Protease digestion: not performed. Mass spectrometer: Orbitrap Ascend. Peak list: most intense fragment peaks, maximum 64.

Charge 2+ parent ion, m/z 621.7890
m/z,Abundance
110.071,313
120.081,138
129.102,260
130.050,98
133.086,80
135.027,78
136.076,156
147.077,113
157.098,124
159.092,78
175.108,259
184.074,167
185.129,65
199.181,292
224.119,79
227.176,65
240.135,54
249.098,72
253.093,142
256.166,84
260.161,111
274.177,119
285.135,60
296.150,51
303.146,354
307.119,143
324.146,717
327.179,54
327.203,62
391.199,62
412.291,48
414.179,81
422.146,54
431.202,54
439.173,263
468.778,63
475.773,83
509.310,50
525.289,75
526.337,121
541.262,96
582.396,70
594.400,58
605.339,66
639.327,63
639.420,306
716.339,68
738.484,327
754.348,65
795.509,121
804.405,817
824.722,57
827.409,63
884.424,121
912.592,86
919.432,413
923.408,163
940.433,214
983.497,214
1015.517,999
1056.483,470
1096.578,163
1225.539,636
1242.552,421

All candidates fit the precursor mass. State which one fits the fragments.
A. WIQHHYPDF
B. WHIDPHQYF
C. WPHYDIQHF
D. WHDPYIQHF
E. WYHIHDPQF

Choose D, WHDPYIQHF. Totals of matched b and y ions: 1 for A, 3 for B, 4 for C, 8 for D and 2 for E.

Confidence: very strong, 99%
Identified fragments:
- y6, 804.405
- b2, 324.146
- y8, 1056.483
- y7, 919.432
- y2, 303.146
- Imm-H, 110.071
- b3, 439.173
- b7, 940.433
- b7-NH3, 923.408
- Imm-Y, 136.076
- Imm-F, 120.081
- y3-NH3, 414.179
- Imm-W, 159.092
- internal PYIQH, 639.327
- y2-H2O, 285.135
- y3, 431.202
- a2, 296.150